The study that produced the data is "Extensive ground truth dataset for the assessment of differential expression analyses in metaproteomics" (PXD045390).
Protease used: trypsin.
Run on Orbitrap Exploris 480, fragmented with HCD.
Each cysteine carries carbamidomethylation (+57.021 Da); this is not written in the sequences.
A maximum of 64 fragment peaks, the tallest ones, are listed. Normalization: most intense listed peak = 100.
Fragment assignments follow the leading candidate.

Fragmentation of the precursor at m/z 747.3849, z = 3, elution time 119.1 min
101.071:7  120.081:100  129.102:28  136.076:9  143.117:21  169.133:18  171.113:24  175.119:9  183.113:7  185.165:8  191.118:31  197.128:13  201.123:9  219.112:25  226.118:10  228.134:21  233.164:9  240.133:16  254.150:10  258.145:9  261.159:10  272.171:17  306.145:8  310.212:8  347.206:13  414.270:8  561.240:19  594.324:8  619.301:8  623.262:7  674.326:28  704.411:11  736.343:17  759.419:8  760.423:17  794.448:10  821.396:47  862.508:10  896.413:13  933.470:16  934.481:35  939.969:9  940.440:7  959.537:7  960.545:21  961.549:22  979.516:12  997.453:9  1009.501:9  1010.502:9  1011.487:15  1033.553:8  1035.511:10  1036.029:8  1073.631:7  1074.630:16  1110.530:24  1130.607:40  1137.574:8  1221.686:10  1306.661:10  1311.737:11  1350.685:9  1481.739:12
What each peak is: 101.071 -> imm(Q) | 120.081 -> imm(F) | 143.117 -> a(2) | 169.133 -> internal-PV-CO | 171.113 -> b(2) | 175.119 -> y(1) | 197.128 -> internal-PV | 226.118 -> internal-PQ | 228.134 -> b(3) | 233.164 -> internal-LF-CO | 261.159 -> internal-LF | 272.171 -> y(2) | 310.212 -> internal-LPV | 561.240 -> y(4) | 623.262 -> internal-PQEHM | 674.326 -> y(5) | 736.343 -> internal-PQEHML | 821.396 -> y(6) | 933.470 -> y(15)^2+ | 934.481 -> y(7) | 997.453 -> b(9) | 1033.553 -> y(8) | 1035.511 -> y(17)^2+ | 1110.530 -> b(10) | 1130.607 -> y(9) | 1306.661 -> b(12)
First choice: VAGFPQEHMLPVLFIECPR [0.99]
Mass error: +2.1 ppm | Explained intensity: 54% | Bonds covered: 12 of 18 | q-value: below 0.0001 | Observed mass: 2239.133 Da
Looks chimeric with: FASGPDAIMEEINASIGFDKK [z=3] - 219.112 -> b(2) | 306.145 -> b(3) | 594.324 -> y(5) | 979.516 -> y(9) | 1350.685 -> y(12)